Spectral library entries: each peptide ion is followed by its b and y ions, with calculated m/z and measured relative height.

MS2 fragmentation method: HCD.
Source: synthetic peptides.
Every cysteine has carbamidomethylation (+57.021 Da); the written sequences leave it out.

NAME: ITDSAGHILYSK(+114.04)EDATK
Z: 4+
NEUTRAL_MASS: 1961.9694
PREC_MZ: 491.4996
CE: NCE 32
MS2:
147.113,54 "y1"
215.139,52 "b2"
248.160,42 "y2"
319.198,51 "y3"
341.661,9 "b7^2"
403.206,11 "y6^2"
434.225,72 "y4"
446.722,17 "y7^2"
488.235,5 "b5"
528.254,20 "y8^2"
545.257,32 "b6"
563.267,98 "y5"
584.796,7 "y9^2"
682.315,38 "b7"
709.867,37 "y11^2"
738.378,30 "y12^2"
773.897,25 "y13^2"
795.400,38 "b8"
805.405,38 "y6"
817.413,100 "y14^2"
858.415,13 "b15^2"
874.926,44 "y15^2"
892.437,80 "y7"
908.484,8 "b9"
1055.500,84 "y8"
1168.584,80 "y9"
1281.668,27 "y10"

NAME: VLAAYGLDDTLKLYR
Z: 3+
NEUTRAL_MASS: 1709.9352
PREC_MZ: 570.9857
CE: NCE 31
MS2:
175.119,9 "y1"
213.160,57 "b2"
284.197,21 "b3"
338.182,12 "y2"
355.234,5 "b4"
397.250,2 "y6^2"
451.266,15 "y3"
454.764,5 "y7^2"
512.277,11 "y8^2"
568.819,14 "y9^2"
579.361,13 "y4"
597.330,69 "y10^2"
678.862,91 "y11^2"
692.445,7 "y5"
714.380,48 "y12^2"
749.899,100 "y13^2"
793.493,10 "y6"
806.441,12 "y14^2"
908.520,12 "y7"
1023.547,22 "y8"
1136.631,5 "y9"
1193.652,15 "y10"
1356.716,3 "y11"

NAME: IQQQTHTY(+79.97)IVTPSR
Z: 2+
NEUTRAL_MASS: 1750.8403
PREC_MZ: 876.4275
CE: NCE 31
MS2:
175.119,11 "y1"
242.150,41 "b2"
262.151,8 "y2"
359.204,100 "y3"
370.208,19 "b3"
460.251,60 "y4"
498.267,7 "b4"
559.320,28 "y5"
577.274,10 "y9^2"
627.798,6 "y10^2"
672.404,22 "y6"
736.374,7 "b6"
755.856,10 "y12^2"
915.434,23 "y7"
1016.481,61 "y8"
1080.451,9 "b8"
1153.540,57 "y9"
1193.535,8 "b9"
1254.588,54 "y10"
1292.604,11 "b10"
1393.651,10 "b11"

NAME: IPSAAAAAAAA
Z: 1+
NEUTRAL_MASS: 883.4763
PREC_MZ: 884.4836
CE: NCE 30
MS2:
211.144,18 "b2"
232.129,11 "y3"
298.176,11 "b3"
303.166,8 "y4"
369.213,31 "b4"
440.250,80 "b5"
511.287,92 "b6"
582.325,100 "b7"
653.362,95 "b8"
724.399,59 "b9"
771.400,12 "y10"
795.436,17 "b10"